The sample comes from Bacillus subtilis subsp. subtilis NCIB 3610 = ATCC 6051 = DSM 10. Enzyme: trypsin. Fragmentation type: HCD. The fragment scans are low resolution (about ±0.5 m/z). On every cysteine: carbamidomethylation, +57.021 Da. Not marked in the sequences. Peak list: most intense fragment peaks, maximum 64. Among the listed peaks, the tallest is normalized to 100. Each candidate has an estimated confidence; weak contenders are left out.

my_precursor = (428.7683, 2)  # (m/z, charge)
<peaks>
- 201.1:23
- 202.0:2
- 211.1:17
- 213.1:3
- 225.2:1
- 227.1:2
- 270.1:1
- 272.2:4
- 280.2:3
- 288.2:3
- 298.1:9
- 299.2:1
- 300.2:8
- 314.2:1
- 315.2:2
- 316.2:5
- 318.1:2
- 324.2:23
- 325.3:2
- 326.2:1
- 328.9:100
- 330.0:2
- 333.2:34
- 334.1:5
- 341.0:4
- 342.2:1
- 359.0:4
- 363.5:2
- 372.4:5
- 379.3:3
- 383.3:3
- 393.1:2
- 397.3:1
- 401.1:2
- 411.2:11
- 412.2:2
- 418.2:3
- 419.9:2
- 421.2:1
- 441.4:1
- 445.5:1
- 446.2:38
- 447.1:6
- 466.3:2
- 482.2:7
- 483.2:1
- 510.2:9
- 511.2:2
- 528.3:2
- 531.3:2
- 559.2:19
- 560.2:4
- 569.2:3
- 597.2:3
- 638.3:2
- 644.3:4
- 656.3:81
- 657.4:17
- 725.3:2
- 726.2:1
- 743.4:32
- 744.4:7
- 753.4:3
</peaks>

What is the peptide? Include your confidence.
#1 ISPILWK (0.99)

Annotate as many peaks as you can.
201.1  b2
298.1  b3
315.2  y2-H2O
316.2  y2-NH3
328.9  y5++
333.2  y2
411.2  b4
412.2  b4 isotope
446.2  y3
447.1  y3 isotope
559.2  y4
560.2  y4 isotope
656.3  y5
657.4  y5 isotope
743.4  y6
744.4  y6 isotope

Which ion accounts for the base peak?
m/z 328.9 is y5++: the last 5 residues (PILWK), charge 2+.

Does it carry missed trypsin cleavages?
No missed sites.

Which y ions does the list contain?
y2, y3, y4, y5 and y6.